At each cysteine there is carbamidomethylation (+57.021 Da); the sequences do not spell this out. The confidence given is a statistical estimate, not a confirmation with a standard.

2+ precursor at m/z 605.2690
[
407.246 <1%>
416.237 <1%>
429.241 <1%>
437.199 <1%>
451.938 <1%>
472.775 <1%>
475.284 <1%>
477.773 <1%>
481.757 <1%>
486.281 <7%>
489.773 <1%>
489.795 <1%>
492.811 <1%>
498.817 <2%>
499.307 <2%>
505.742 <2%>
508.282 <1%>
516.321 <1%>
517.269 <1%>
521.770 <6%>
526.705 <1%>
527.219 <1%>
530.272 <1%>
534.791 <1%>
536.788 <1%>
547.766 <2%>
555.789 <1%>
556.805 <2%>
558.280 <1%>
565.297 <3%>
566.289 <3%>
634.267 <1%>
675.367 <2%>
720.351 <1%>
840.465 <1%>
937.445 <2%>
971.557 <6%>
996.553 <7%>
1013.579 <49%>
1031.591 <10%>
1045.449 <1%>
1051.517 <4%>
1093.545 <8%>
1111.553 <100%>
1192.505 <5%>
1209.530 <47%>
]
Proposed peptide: S[Phospho]LRQS[Phospho]FRR
ID confidence: fairly high, 90%
Close rivals: none found
Mods: phosphorylation on S1 and phosphorylation on S5; Chemical formula: C44H78N18O18P2; Calculated monoisotopic mass: 1208.5217 Da; Matched intensity: 21%; Backbone bonds with an ion: 2 of 7; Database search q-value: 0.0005; Neutral mass: 1208.523 Da
Peak assignments:
  521.770 y7++
  437.199 b3
  675.367 y5-H3PO4
  416.237 y6-H3PO4++
  472.775 y7-H3PO4++
  634.267 b5-H3PO4
  937.445 b7-H3PO4
  1209.530 p

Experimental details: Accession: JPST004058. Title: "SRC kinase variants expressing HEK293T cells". Biological source: Homo sapiens. Recorded for this sample: strain: HEK293T; material: cell lysate; extract: TiO2 phosphopeptide enrichment. Protease for the digest: trypsin.